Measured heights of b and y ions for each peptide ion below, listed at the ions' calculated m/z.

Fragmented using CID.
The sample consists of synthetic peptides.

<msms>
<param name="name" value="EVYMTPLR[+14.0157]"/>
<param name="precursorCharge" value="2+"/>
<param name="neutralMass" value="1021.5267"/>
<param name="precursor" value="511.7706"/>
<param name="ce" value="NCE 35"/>
<MZ>189.135 229.118 302.219 392.182 397.715 399.271 447.249 500.319 523.222 624.270 631.360 721.323 794.423 834.407</MZ>
<I>7 9 5 8 19 100 3 79 3 6 25 3 37 3</I>
<annotation>"y1" "b2" "y2" "b3" "y6++" "y3" "y7++" "y4" "b4" "b5" "y5" "b6" "y6" "b7"</annotation>
</msms>

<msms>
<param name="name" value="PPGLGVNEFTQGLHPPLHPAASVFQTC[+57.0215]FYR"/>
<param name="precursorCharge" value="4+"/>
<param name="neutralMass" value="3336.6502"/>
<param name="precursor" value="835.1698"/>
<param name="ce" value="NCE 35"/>
<MZ>338.182 485.251 511.232 521.308 631.332 639.800 645.281 663.683 676.668 687.362 711.041 723.845 740.052 746.329 764.394 772.896 773.074 792.375 821.423 822.097 858.762 864.783 874.388 877.965 897.443 898.466 911.462 939.790 946.494 951.810 972.813 991.820 1000.832 1012.510 1014.499 1021.456 1029.515 1030.539 1048.522 1055.187 1066.058 1080.873 1099.552 1109.574 1120.524 1140.568 1159.108 1197.590 1207.556 1214.105 1232.642 1278.594 1296.672 1310.674 1349.631 1446.683 1447.733</MZ>
<I>2 5 3 2 13 1 10 5 7 31 68 51 36 26 22 1 21 4 2 11 5 26 23 18 1 14 3 2 100 3 2 5 5 3 10 76 2 3 1 4 3 3 6 4 11 2 10 2 13 2 5 15 1 6 2 3 9</I>
<annotation>"y2" "y3" "y7++" "b6" "b18+++" "y10++" "y4" "b19+++" "y17+++" "b20+++" "b21+++" "y12++" "b22+++" "y5" "b8" "b15++" "b23+++" "y13++" "b16++" "b24+++" "y22+++" "b25+++" "y6" "b17++" "y15++" "b26+++" "b9" "y24+++" "b18++" "b27+++" "y25+++" "y26+++" "b28+++" "b10" "y17++" "y7" "y27+++" "b20++" "y28+++" "b29+++" "b21++" "y29+++" "y19++" "b22++" "y8" "b11" "b23++" "b12" "y9" "y21++" "b24++" "y10" "b25++" "b13" "y11" "y12" "b14"</annotation>
</msms>

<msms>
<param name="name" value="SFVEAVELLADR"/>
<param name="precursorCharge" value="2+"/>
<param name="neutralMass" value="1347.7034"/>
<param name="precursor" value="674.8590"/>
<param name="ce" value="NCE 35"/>
<MZ>235.108 290.146 334.176 361.183 408.235 463.219 474.267 508.275 534.256 557.809 587.351 631.343 633.324 716.394 762.367 815.462 875.451 886.499 988.535 1015.542 1059.572 1174.599</MZ>
<I>5 28 1 84 1 11 65 8 29 5 47 7 37 100 24 67 35 59 67 20 35 13</I>
<annotation>"b2" "y2" "b3" "y3" "y7++" "b4" "y4" "y9++" "b5" "y10++" "y5" "y11++" "b6" "y6" "b7" "y7" "b8" "y8" "b9" "y9" "b10" "b11"</annotation>
</msms>

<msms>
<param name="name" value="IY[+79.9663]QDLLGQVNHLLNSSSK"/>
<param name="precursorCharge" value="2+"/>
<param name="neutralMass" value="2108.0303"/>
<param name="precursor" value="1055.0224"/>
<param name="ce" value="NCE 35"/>
<MZ>321.177 357.121 408.209 485.180 500.265 522.252 549.799 600.207 613.828 635.336 642.339 681.316 698.881 713.291 737.858 748.420 755.423 794.400 812.936 826.375 851.422 876.966 883.396 885.479 894.938 938.454 981.970 998.480 999.522 1011.455 1098.590 1110.523 1224.566 1226.649 1283.670 1361.625 1396.754 1474.709 1509.838 1587.793 1624.865 1701.836 1752.924 1788.868 1875.900 1962.932</MZ>
<I>5 19 11 13 1 20 1 36 5 21 8 5 5 23 6 23 20 8 18 28 10 19 15 25 9 12 18 41 63 31 28 15 8 16 100 18 35 19 25 46 8 16 1 4 1 1</I>
<annotation>"y3" "b2" "y4" "b3" "y9++" "y5" "y10++" "b4" "y11++" "y6" "y12++" "b11++" "y13++" "b5" "b12++" "y7" "y14++" "b13++" "y15++" "b6" "b14++" "y16++" "b7" "y8" "b15++" "b16++" "b17++" "y17++" "y9" "b8" "y10" "b9" "b10" "y11" "y12" "b11" "y13" "b12" "y14" "b13" "y15" "b14" "y16" "b15" "b16" "b17"</annotation>
</msms>

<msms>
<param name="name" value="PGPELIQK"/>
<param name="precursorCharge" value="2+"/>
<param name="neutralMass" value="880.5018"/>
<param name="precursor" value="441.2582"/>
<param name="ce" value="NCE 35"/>
<MZ>147.113 155.081 275.171 364.221 381.177 388.255 392.732 494.261 501.340 607.345 630.382 727.435 735.404 784.456</MZ>
<I>9 16 10 100 19 14 7 19 25 21 6 65 15 52</I>
<annotation>"y1" "b2" "y2" "y6++" "b4" "y3" "y7++" "b5" "y4" "b6" "y5" "y6" "b7" "y7"</annotation>
</msms>